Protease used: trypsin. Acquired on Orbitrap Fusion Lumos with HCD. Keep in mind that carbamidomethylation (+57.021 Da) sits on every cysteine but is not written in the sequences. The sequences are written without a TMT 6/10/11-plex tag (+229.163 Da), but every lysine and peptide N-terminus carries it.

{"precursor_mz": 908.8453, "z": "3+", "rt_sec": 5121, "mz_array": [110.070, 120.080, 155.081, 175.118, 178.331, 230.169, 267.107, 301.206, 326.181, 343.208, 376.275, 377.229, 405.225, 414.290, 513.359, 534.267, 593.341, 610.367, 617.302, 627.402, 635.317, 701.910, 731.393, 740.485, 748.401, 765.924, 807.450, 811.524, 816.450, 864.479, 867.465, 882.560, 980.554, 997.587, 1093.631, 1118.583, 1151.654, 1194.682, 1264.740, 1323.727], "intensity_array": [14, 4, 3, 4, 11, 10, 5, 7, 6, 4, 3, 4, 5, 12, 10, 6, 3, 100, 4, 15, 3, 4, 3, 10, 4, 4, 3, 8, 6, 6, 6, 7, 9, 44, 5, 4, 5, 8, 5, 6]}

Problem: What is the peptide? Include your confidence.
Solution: ALVNLAADPGLHETLLAADPGLPAR
Estimated confidence: 99%

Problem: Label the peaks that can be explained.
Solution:
110.070  imm. H
155.081  int. PG
175.118  y1
230.169  cleaved tag
267.107  int. HE
301.206  b1
326.181  y3-NH3
343.208  y3
405.225  int. PGLH
414.290  b2
513.359  b3
534.267  int. PGLHE
593.341  y6-NH3
610.367  y6
627.402  b4
635.317  int. PGLHET
740.485  b5
765.924  b13 2+
807.450  b14-H2O 2+
811.524  b6
816.450  b14 2+
864.479  y17 2+
867.465  y9
882.560  b7
980.554  y10
997.587  b8
1093.631  y11
1151.654  b10
1194.682  y12
1264.740  b11
1323.727  y13

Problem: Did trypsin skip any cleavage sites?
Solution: Missed sites: 0.

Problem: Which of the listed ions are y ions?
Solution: y1, y3, y6, y9, y10, y11, y12, y13 and y17.

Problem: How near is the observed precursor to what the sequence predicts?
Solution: The calculated m/z comes out at 908.8464, for an error of -1.2 ppm.

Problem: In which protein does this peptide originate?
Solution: Protein HGH1 homolog (HGH1, Q9BTY7), residues 84 to 108.